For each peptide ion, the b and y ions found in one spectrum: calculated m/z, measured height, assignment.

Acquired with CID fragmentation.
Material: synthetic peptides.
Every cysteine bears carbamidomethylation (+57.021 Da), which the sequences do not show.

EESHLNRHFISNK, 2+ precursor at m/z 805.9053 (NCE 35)
{261.156, 4} y(2)
{346.124, 1} b(3)
{348.188, 32} y(3)
{373.203, 1} y(6) 2+
{451.254, 2} y(7) 2+
{461.272, 26} y(4)
{483.183, 6} b(4)
{508.275, 1} y(8) 2+
{564.817, 2} y(9) 2+
{575.773, 15} b(9) 2+
{596.267, 16} b(5)
{608.340, 23} y(5)
{632.315, 31} b(10) 2+
{633.347, 12} y(10) 2+
{675.831, 9} b(11) 2+
{676.863, 100} y(11) 2+
{710.310, 9} b(6)
{732.853, 55} b(12) 2+
{741.384, 79} y(12) 2+
{745.399, 20} y(6)
{866.411, 17} b(7)
{901.500, 9} y(7)
{1003.470, 25} b(8)
{1015.543, 16} y(8)
{1128.627, 14} y(9)
{1150.539, 29} b(9)
{1263.623, 48} b(10)
{1265.686, 3} y(10)
{1350.655, 4} b(11)
{1352.718, 1} y(11)
{1464.698, 2} b(12)
{1481.761, 1} y(12)

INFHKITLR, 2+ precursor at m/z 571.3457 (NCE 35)
{175.119, 9} y(1)
{228.134, 17} b(2)
{288.203, 6} y(2)
{320.682, 2} b(5) 2+
{375.203, 9} b(3)
{377.224, 2} b(6) 2+
{384.248, 44} y(6) 2+
{389.251, 36} y(3)
{457.782, 90} y(7) 2+
{484.290, 28} b(8) 2+
{502.335, 84} y(4)
{512.262, 28} b(4)
{514.804, 76} y(8) 2+
{630.430, 100} y(5)
{640.357, 27} b(5)
{753.441, 17} b(6)
{767.489, 76} y(6)
{854.488, 4} b(7)
{914.557, 35} y(7)
{967.572, 11} b(8)
{1028.600, 3} y(8)

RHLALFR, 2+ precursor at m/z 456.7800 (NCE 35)
{175.119, 32} y(1)
{239.648, 4} b(4) 2+
{294.167, 5} b(2)
{296.190, 4} b(5) 2+
{310.200, 2} y(5) 2+
{322.187, 5} y(2)
{369.724, 5} b(6) 2+
{378.729, 24} y(6) 2+
{407.251, 51} b(3)
{435.271, 100} y(3)
{478.288, 12} b(4)
{506.309, 15} y(4)
{591.373, 34} b(5)
{619.393, 30} y(5)
{738.441, 49} b(6)
{756.452, 75} y(6)

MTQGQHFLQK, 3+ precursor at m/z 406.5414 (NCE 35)
{138.089, 1} y(2) 2+
{147.113, 2} y(1)
{233.095, 11} b(2)
{268.166, 1} y(4) 2+
{275.171, 1} y(2)
{336.695, 5} y(5) 2+
{342.150, 2} b(6) 2+
{361.154, 2} b(3)
{388.255, 5} y(3)
{400.724, 33} y(6) 2+
{415.684, 1} b(7) 2+
{418.175, 1} b(4)
{429.235, 23} y(7) 2+
{472.226, 1} b(8) 2+
{493.264, 30} y(8) 2+
{535.324, 12} y(4)
{536.256, 5} b(9) 2+
{543.788, 100} y(9) 2+
{546.234, 3} b(5)
{672.383, 2} y(5)
{683.293, 1} b(6)
{800.441, 1} y(6)
{830.361, 1} b(7)
{857.463, 2} y(7)
{943.445, 1} b(8)

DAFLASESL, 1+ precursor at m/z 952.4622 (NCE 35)
{334.140, 3} b(3)
{348.177, 1} y(3)
{435.209, 1} y(4)
{447.224, 11} b(4)
{506.246, 10} y(5)
{518.261, 45} b(5)
{605.293, 18} b(6)
{619.330, 24} y(6)
{734.336, 71} b(7)
{766.398, 12} y(7)
{821.368, 100} b(8)
{837.435, 1} y(8)

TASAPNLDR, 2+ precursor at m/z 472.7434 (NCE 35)
{173.092, 27} b(2)
{175.119, 1} y(1)
{259.140, 1} y(4) 2+
{260.124, 6} b(3)
{290.146, 2} y(2)
{307.666, 14} y(5) 2+
{331.161, 12} b(4)
{343.185, 2} y(6) 2+
{386.701, 11} y(7) 2+
{403.230, 1} y(3)
{422.220, 2} y(8) 2+
{428.214, 1} b(5)
{517.273, 1} y(4)
{542.257, 1} b(6)
{614.326, 73} y(5)
{655.341, 1} b(7)
{685.363, 14} y(6)
{770.368, 1} b(8)
{772.395, 100} y(7)
{843.432, 1} y(8)

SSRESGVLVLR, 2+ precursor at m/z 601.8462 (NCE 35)
{175.071, 28} b(2)
{175.119, 28} y(1)
{274.127, 4} b(5) 2+
{288.203, 31} y(2)
{300.216, 2} y(5) 2+
{328.726, 1} y(6) 2+
{331.172, 21} b(3)
{352.172, 2} b(7) 2+
{372.242, 2} y(7) 2+
{387.271, 25} y(3)
{408.714, 8} b(8) 2+
{458.248, 12} b(9) 2+
{460.215, 16} b(4)
{500.355, 26} y(4)
{514.790, 12} b(10) 2+
{514.814, 12} y(9) 2+
{547.247, 11} b(5)
{558.330, 15} y(10) 2+
{656.445, 39} y(6)
{703.337, 30} b(7)
{743.477, 87} y(7)
{816.421, 66} b(8)
{872.520, 88} y(8)
{915.489, 96} b(9)
{1028.573, 100} b(10)
{1028.621, 100} y(9)

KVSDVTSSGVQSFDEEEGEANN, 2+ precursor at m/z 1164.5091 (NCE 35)
{430.230, 6} b(4)
{447.183, 1} y(4)
{529.298, 13} b(5)
{630.346, 17} b(6)
{633.247, 1} y(6)
{717.378, 14} b(7)
{762.290, 12} y(7)
{804.410, 14} b(8)
{848.389, 2} b(16) 2+
{861.431, 18} b(9)
{891.333, 1} y(8)
{912.910, 1} b(17) 2+
{941.421, 9} b(18) 2+
{960.500, 100} b(10)
{1006.360, 30} y(9)
{1041.461, 12} b(20) 2+
{1088.558, 77} b(11)
{1098.482, 30} b(21) 2+
{1153.428, 8} y(10)
{1175.590, 12} b(12)
{1240.460, 38} y(11)
{1322.659, 39} b(13)
{1368.519, 48} y(12)
{1437.686, 22} b(14)
{1467.587, 8} y(13)
{1524.609, 15} y(14)
{1566.728, 25} b(15)
{1611.641, 5} y(15)
{1695.771, 23} b(16)
{1698.672, 32} y(16)
{1799.720, 17} y(17)
{1824.813, 37} b(17)
{1881.835, 6} b(18)
{1898.789, 9} y(18)